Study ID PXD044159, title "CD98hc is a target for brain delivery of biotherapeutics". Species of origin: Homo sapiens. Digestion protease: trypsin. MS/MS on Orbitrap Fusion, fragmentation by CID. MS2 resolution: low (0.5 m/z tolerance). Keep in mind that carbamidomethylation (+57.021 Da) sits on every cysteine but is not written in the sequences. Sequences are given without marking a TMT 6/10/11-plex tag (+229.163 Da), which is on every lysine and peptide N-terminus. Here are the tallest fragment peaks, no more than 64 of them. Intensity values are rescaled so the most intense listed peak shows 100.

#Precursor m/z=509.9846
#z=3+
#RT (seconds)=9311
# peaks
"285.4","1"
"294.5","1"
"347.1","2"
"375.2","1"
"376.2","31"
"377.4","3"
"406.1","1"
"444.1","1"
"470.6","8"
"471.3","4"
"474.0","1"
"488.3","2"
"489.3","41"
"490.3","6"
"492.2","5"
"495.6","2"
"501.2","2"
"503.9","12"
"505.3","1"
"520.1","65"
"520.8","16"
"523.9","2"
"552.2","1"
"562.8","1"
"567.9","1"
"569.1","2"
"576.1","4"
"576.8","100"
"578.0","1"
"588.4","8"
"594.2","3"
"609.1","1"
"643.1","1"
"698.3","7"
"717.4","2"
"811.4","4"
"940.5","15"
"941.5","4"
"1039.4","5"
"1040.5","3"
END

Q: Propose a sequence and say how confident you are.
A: PLEELEVLK
Confidence: secure, 99%
Other possibilities: nothing close

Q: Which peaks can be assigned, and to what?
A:
ion	m/z
y1	376.2
y2	489.3
y3	588.4
y4	717.4
b4	698.3
b5	811.4
b6	940.5
b6²⁺	470.6
b7	1039.4
b7²⁺	520.1
b8²⁺	576.8
parent-H2O³⁺	503.9
y1 isotope	377.4
y2 isotope	490.3
b6 isotope	941.5
b7 isotope	1040.5